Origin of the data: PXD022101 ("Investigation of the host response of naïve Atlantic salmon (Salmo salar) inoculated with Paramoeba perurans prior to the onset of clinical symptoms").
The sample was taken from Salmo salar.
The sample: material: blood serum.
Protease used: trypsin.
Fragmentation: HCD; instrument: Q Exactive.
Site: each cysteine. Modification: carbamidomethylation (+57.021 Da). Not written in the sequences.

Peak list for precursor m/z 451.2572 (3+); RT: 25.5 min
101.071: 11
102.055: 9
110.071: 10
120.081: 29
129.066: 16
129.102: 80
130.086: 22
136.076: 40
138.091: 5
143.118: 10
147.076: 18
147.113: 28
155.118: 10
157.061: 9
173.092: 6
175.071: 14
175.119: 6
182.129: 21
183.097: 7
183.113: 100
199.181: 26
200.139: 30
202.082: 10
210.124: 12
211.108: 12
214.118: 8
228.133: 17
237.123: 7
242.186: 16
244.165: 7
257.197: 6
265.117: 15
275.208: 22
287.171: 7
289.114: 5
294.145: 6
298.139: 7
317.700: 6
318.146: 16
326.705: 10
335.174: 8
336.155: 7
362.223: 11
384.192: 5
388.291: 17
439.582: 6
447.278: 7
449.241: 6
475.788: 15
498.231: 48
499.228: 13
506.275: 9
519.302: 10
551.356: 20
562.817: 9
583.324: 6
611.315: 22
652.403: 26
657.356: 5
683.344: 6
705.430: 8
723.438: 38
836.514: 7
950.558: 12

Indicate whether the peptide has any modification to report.
No, there is none to report.

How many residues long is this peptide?
13 amino acid residues.

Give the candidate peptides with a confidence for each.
{"QVSSGGLATYLKK": 0.99}

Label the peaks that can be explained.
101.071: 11 [a1]
102.055: 9 [unknown]
110.071: 10 [unknown]
120.081: 29 [unknown]
129.066: 16 [unknown]
129.102: 80 [y1-H2O]
130.086: 22 [y1-NH3]
136.076: 40 [immonium Y]
138.091: 5 [unknown]
143.118: 10 [unknown]
147.076: 18 [internal SS-CO]
147.113: 28 [y1]
155.118: 10 [unknown]
157.061: 9 [internal SS-H2O]
173.092: 6 [internal AT]
175.071: 14 [internal SS]
175.119: 6 [unknown]
182.129: 21 [unknown]
183.097: 7 [unknown]
183.113: 100 [unknown]
199.181: 26 [unknown]
200.139: 30 [a2]
202.082: 10 [internal SGG]
210.124: 12 [b2-H2O]
211.108: 12 [b2-NH3]
214.118: 8 [unknown]
228.133: 17 [b2]
237.123: 7 [internal TY-CO]
242.186: 16 [internal LK]
244.165: 7 [unknown]
257.197: 6 [y2-H2O]
265.117: 15 [internal TY]
275.208: 22 [y2]
287.171: 7 [a3]
289.114: 5 [internal SSGG]
294.145: 6 [unknown]
298.139: 7 [b3-NH3]
317.700: 6 [y5-H2O++]
318.146: 16 [internal ATY-H2O]
326.705: 10 [y5++]
335.174: 8 [unknown]
336.155: 7 [internal ATY]
362.223: 11 [y6++]
384.192: 5 [b4-H2O]
388.291: 17 [y3]
439.582: 6 [unknown]
447.278: 7 [y8++]
449.241: 6 [internal LATY]
475.788: 15 [y9++]
498.231: 48 [b6-H2O]
499.228: 13 [unknown]
506.275: 9 [unknown]
519.302: 10 [y10++]
551.356: 20 [y4]
562.817: 9 [y11++]
583.324: 6 [unknown]
611.315: 22 [b7-H2O]
652.403: 26 [y5]
657.356: 5 [unknown]
683.344: 6 [b8-NH3]
705.430: 8 [y6-H2O]
723.438: 38 [y6]
836.514: 7 [y7]
950.558: 12 [y9]

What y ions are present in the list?
y1, y2, y3, y4, y5, y6, y7, y8, y9, y10 and y11.

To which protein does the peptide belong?
Complement C1q subcomponent subunit C (c1qc, A0ABM3CI90), residues 198 to 210.

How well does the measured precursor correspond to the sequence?
The deviation from the calculated m/z of 451.2575 is -0.7 ppm.